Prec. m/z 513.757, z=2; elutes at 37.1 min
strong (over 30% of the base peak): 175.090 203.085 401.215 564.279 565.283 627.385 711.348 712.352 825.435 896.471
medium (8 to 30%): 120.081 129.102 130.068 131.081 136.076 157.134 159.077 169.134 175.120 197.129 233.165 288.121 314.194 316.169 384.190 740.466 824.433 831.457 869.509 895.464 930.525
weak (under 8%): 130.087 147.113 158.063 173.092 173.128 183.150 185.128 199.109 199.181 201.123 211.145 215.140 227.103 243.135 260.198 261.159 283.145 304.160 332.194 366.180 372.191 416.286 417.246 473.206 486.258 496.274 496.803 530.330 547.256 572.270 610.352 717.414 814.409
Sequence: MALFYPER (confidence 0.99)
Mods: none; Elemental formula: C48H71N11O12S; Monoisotopic mass: 1025.5004 Da; Bond coverage: 7 of 7; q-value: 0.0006; Source protein: Bifunctional epoxide hydrolase 2 (Ephx2, P34914); Protein positions: 342-349; Organism: Mus musculus; Precursor neutral mass: 1025.499 Da; Peptide ends: one end was not made by the enzyme
Peak labels: 120.081 immonium F, 136.076 immonium Y, 175.090 a2, 175.120 y1, 203.085 b2, 304.160 y2, 316.169 b3, 384.190 y3-NH3, 401.215 y3, 547.256 y4-NH3, 564.279 y4, 711.348 y5, 824.433 y6, 895.464 y7

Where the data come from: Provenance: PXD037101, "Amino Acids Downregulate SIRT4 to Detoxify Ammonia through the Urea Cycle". Species of origin: Mus musculus. Sample conditions: material: liver; extract: carbamyl-lysine peptide immunoenrichment. Proteolysis: trypsin. Fragmentation: HCD; instrument: Orbitrap Fusion Lumos.